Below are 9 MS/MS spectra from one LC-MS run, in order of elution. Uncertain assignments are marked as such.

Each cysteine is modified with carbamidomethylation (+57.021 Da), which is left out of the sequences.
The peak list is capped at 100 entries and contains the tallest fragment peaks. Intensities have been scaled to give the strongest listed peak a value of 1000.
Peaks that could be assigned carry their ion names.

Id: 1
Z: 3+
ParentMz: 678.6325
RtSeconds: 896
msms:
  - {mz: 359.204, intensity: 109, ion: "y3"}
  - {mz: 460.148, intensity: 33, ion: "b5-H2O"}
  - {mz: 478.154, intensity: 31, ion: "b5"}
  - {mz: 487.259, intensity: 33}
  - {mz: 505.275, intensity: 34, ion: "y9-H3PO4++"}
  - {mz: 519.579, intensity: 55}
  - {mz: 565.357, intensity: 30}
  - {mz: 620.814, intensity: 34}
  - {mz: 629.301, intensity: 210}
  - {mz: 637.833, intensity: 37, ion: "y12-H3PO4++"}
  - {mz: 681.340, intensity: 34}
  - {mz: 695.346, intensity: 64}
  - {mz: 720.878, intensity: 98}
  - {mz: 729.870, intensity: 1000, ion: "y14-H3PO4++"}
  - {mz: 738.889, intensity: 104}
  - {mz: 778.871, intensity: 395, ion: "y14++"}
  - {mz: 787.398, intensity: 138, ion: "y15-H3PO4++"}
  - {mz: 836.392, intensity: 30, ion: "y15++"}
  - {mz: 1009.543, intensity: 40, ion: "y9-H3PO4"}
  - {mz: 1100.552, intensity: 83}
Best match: SGSMDPSGAHPSVRQT[Phospho]PSR, probability 60%; SGSMDPSGAHPS[Phospho]VRQTPSR, probability 25%
Positional isomers that this scan does not fully resolve.

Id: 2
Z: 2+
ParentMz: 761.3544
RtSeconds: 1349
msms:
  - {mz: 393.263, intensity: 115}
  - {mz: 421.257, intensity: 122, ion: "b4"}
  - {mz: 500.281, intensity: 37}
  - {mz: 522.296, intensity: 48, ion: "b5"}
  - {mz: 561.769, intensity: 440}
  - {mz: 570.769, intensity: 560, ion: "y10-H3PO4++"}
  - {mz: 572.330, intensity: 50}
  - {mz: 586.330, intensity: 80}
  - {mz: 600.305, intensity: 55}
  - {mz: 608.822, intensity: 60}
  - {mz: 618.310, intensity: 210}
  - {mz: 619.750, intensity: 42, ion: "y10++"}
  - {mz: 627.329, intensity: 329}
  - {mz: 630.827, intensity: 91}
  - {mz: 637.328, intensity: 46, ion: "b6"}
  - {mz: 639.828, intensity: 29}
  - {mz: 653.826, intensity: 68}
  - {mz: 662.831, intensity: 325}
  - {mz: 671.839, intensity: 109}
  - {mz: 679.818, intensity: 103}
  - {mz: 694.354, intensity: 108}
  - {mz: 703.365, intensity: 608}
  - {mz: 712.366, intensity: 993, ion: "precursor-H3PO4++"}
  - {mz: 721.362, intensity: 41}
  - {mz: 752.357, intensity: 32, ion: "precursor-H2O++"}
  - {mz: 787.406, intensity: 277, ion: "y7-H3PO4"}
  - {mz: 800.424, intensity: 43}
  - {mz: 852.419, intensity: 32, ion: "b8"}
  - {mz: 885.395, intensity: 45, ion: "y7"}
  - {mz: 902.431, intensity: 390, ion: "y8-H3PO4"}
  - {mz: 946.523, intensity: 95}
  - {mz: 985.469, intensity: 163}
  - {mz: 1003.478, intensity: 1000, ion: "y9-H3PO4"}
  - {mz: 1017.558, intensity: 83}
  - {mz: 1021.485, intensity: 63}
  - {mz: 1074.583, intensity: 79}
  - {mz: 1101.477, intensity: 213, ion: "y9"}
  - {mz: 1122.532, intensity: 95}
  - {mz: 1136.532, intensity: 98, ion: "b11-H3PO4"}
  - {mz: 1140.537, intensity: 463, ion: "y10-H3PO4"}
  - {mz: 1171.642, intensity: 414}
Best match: GILHTDSQS[Phospho]QSLR, probability 40%; GILHTDSQSQS[Phospho]LR, probability 40%; GILHTDS[Phospho]QSQSLR, probability 20%
Positional isomers that this scan does not fully resolve.

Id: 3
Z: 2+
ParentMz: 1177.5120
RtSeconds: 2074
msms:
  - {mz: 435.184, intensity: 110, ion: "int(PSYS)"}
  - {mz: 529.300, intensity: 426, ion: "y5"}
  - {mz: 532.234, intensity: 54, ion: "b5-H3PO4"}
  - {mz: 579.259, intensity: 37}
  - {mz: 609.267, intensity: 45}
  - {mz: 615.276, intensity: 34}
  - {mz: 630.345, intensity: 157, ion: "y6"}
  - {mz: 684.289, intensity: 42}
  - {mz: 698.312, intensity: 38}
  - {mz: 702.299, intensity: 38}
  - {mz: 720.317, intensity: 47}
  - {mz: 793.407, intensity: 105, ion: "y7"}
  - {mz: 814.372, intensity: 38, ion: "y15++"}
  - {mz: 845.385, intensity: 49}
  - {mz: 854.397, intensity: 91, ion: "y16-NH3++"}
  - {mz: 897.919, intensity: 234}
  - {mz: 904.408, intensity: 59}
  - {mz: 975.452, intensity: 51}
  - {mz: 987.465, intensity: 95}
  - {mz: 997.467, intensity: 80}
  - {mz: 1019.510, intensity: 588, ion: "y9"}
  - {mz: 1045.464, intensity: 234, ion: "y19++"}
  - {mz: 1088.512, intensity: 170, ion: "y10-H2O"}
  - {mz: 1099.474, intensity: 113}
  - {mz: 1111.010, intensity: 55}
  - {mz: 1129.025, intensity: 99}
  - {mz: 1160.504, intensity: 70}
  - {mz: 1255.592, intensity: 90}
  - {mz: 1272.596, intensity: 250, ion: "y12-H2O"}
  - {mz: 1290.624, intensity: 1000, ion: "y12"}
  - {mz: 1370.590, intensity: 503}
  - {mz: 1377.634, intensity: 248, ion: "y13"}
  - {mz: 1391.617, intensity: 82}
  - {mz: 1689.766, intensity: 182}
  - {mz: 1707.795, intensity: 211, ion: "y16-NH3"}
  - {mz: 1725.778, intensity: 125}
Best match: YTPTS[Phospho]PSYSPSSPEYTPTSPK, probability 70%; YTPT[Phospho]SPSYSPSSPEYTPTSPK, probability 10%
Positional isomers that this scan does not fully resolve.

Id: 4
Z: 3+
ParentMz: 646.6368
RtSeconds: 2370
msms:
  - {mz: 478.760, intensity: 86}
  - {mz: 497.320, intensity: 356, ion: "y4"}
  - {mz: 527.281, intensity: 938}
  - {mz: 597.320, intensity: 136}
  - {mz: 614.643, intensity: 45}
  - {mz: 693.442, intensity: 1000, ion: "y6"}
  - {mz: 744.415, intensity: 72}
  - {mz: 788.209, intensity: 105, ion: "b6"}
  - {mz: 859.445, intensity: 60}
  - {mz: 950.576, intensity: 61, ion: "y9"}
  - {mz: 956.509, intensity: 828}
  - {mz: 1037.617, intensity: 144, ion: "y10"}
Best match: S[Phospho]CSMNQLSSGIPVPKPR, probability 45%; SCS[Phospho]MNQLSSGIPVPKPR, probability 40%
Positional isomers that this scan does not fully resolve.

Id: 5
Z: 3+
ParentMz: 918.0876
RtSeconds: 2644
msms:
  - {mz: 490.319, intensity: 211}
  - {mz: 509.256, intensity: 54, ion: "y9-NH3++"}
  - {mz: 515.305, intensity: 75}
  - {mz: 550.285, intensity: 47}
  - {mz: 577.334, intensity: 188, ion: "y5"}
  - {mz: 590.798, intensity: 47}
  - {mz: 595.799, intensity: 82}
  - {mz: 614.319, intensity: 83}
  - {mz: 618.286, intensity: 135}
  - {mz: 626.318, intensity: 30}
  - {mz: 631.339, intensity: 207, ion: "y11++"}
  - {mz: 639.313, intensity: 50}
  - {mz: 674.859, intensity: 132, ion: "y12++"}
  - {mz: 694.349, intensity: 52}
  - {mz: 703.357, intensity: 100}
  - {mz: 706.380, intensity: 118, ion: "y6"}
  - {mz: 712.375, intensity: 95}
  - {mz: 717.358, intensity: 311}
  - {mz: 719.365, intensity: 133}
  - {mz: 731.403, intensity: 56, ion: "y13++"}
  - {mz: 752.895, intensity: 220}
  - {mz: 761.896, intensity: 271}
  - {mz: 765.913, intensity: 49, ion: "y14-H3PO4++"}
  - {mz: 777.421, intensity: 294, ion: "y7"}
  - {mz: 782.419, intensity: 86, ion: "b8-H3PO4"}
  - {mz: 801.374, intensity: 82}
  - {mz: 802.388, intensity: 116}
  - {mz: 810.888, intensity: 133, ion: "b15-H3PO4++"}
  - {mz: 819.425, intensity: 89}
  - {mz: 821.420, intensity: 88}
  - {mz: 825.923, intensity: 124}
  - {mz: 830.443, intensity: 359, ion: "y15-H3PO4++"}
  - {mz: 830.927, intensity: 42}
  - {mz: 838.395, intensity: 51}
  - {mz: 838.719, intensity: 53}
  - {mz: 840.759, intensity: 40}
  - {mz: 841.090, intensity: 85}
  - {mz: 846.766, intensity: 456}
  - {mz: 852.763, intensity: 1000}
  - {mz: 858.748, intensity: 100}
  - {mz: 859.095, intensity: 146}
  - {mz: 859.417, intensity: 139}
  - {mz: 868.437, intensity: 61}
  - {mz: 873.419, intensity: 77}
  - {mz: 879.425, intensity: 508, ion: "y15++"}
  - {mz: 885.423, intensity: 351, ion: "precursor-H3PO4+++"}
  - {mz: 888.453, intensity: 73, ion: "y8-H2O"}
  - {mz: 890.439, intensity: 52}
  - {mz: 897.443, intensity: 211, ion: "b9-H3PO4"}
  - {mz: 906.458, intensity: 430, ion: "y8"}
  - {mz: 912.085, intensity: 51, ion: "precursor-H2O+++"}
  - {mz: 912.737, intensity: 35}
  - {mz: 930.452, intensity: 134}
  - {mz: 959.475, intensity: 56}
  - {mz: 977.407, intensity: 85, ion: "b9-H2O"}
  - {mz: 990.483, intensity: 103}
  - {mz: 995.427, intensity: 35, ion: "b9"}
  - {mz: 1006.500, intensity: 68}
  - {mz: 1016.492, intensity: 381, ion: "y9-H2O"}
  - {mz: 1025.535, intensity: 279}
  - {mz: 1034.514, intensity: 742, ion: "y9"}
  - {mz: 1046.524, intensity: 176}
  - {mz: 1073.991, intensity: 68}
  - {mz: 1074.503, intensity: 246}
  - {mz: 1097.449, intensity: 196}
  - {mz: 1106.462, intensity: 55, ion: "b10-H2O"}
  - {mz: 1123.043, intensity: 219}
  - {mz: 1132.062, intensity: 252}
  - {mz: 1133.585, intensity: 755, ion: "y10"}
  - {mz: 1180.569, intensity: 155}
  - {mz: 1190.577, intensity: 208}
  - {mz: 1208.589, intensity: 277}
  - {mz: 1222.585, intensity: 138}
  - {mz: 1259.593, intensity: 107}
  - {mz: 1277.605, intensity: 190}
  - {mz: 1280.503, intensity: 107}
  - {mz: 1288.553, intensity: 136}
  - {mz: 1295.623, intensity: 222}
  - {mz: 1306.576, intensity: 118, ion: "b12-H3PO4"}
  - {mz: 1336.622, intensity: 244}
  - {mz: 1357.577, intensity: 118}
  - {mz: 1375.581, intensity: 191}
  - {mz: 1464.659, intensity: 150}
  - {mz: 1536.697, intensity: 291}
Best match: EGALS[Phospho]RVSDES[Phospho]LSKVQEAESPVFK, probability 70%; EGALSRVS[Phospho]DES[Phospho]LSKVQEAESPVFK, probability 30%
Positional isomers that this scan does not fully resolve.

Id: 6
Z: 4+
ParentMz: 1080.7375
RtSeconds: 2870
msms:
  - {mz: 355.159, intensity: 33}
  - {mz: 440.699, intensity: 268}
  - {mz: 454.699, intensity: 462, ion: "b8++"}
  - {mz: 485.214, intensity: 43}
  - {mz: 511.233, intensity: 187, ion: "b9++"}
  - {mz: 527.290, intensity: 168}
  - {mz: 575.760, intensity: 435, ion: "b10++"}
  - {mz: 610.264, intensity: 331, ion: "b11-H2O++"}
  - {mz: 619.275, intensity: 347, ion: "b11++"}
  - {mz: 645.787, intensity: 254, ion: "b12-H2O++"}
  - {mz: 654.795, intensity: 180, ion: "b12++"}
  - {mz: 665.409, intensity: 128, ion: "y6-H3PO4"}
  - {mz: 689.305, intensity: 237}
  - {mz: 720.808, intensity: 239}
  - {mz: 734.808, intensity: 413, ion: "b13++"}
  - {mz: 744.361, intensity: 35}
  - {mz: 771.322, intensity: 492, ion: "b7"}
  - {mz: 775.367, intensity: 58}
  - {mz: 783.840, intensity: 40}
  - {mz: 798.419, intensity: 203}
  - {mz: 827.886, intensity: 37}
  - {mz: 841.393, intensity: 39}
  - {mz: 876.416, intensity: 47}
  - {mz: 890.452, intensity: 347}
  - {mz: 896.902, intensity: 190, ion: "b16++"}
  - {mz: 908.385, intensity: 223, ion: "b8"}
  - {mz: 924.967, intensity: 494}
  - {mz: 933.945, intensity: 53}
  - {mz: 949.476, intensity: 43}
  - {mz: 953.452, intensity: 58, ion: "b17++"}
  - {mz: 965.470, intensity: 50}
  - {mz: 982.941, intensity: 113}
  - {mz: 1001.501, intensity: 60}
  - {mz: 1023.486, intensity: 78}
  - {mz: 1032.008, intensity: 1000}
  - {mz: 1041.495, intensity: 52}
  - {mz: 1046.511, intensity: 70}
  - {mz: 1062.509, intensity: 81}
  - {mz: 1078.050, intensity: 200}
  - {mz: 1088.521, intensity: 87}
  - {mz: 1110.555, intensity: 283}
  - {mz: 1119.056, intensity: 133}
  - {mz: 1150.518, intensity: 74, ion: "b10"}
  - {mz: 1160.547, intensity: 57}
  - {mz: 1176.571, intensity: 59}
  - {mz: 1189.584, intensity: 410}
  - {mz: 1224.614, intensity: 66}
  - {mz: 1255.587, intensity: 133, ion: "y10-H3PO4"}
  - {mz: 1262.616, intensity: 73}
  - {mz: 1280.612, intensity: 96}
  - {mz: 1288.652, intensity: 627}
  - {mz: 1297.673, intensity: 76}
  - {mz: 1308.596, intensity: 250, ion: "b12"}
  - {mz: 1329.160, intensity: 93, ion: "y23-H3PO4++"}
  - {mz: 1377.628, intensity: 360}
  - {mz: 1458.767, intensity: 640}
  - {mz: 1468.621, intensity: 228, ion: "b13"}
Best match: DREGPTDHLESACPLNLPLQNNHTAADM[Oxidation]YLS[Phospho]PVRS[Phospho]PK, probability 60%; DREGPTDHLESACPLNLPLQNNHTAADM[Oxidation]Y[Phospho]LSPVRS[Phospho]PK, probability 15%; DREGPTDHLESACPLNLPLQNNHT[Phospho]AADM[Oxidation]YLSPVRS[Phospho]PK, probability 10%
Positional isomers that this scan does not fully resolve.

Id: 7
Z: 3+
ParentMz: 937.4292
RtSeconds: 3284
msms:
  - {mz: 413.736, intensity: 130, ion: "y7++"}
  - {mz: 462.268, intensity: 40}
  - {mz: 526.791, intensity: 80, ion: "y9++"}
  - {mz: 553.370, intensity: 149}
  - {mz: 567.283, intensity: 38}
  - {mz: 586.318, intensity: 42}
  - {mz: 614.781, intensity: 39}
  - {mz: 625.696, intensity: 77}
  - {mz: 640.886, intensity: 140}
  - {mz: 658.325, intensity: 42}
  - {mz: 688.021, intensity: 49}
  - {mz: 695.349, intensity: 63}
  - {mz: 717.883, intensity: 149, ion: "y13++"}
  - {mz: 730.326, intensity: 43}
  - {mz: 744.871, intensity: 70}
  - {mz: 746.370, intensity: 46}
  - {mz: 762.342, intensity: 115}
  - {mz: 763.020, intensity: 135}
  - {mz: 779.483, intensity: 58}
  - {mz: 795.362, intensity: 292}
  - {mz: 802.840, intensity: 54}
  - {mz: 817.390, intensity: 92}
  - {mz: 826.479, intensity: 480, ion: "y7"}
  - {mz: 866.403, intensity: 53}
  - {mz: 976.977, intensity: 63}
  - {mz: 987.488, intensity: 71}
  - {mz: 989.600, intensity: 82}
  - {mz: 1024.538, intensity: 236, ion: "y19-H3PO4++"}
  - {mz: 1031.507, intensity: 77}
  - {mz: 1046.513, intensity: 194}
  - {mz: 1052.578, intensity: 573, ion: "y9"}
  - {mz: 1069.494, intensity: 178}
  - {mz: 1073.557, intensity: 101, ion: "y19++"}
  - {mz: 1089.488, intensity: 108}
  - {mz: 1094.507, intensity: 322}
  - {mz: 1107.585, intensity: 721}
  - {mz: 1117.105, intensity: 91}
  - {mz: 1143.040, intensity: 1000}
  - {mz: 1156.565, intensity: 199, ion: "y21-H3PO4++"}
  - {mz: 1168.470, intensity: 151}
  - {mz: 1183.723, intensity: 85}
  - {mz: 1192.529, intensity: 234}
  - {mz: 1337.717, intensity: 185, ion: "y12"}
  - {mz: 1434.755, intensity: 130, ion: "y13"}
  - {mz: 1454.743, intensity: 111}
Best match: [Acetyl]-ASEAPS[Phospho]PPRS[Phospho]PPPPTSPEPELAQLR, probability 85%
Modifications: acetylation on the N-terminus, phosphorylation on S6 and phosphorylation on S10
Mass error: -2.4 ppm
Matched intensity: 31%
Cleavages seen: 5 of 24

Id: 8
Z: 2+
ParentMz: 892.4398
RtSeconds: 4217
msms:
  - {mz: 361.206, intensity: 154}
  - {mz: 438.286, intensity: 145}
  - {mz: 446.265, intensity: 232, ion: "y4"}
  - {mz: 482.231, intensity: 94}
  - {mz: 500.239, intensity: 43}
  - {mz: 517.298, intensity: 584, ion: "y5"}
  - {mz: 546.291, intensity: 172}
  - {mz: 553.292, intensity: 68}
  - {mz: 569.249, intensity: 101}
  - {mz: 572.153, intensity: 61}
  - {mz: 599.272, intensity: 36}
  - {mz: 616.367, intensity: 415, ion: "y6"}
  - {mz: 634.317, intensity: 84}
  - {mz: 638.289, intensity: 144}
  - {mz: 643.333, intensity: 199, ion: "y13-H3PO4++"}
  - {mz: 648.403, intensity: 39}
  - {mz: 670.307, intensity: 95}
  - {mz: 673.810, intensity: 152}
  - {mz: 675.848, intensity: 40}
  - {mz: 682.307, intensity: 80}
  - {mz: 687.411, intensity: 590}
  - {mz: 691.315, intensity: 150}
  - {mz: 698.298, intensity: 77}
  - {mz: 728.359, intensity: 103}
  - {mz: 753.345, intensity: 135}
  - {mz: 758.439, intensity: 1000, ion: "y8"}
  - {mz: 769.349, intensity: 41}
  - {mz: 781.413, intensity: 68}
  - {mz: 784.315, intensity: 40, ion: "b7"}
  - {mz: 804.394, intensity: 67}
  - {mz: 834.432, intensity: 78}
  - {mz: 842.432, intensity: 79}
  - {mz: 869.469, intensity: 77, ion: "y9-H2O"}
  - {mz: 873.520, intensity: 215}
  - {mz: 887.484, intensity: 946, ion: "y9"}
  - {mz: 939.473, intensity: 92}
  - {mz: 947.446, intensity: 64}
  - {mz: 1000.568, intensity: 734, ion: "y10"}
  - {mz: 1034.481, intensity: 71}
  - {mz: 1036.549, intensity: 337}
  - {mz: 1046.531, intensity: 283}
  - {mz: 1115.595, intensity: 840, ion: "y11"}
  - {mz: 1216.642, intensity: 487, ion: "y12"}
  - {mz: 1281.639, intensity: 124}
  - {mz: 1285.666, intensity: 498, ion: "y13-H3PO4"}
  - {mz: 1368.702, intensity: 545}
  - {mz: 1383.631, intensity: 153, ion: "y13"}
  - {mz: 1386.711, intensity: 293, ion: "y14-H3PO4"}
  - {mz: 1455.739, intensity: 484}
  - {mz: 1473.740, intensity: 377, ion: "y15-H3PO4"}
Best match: VLSTS[Phospho]TDLEAAVADALK, probability 95%
Modifications: phosphorylation on S5
Mass error: -0.1 ppm
Matched intensity: 57%
Cleavages seen: 9 of 16

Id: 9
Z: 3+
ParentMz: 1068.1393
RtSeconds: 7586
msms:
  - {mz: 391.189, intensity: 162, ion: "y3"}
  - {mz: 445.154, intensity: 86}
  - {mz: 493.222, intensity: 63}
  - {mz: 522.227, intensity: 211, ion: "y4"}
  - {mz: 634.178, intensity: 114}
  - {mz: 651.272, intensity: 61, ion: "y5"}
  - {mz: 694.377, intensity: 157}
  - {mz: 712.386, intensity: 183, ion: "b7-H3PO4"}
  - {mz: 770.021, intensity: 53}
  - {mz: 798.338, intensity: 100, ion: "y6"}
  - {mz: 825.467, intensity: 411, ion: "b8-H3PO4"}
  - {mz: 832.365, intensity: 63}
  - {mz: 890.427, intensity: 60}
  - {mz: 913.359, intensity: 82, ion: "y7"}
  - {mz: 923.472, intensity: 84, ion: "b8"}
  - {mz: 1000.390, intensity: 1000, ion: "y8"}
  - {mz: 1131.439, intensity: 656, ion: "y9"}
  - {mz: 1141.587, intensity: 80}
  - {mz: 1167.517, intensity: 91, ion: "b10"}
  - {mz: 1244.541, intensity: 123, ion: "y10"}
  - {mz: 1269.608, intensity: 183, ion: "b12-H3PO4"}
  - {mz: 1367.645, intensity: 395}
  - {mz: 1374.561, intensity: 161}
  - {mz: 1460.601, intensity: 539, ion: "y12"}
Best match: T[Phospho]LSVESLIDEAEVIYSELMSDFEMDEK, probability 40%; TLSVES[Phospho]LIDEAEVIYSELMSDFEMDEK, probability 30%; TLS[Phospho]VESLIDEAEVIYSELMSDFEMDEK, probability 25%
Positional isomers that this scan does not fully resolve.

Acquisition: Derived from Homo sapiens. This study builds and validates an enrichment method, Response Marker Enrichment Analysis, for inferring the effects of drugs on cancer cells from proteomics data. In this phosphoproteomics set, three acute myeloid leukaemia cell lines (P31/FUJ, MV4-11, HL-60) were treated with cytarabine for 2, 6 or 24 hours or left as controls, in triplicate, to build compound activity marker signatures. The sample: strain: P31/FUJ; material: acute myeloid leukaemia cell line cells; health: acute myeloid leukaemia; extract: phosphopeptide enrichment (TiO2). Proteolytic enzyme: trypsin. Which instrument? Q Exactive.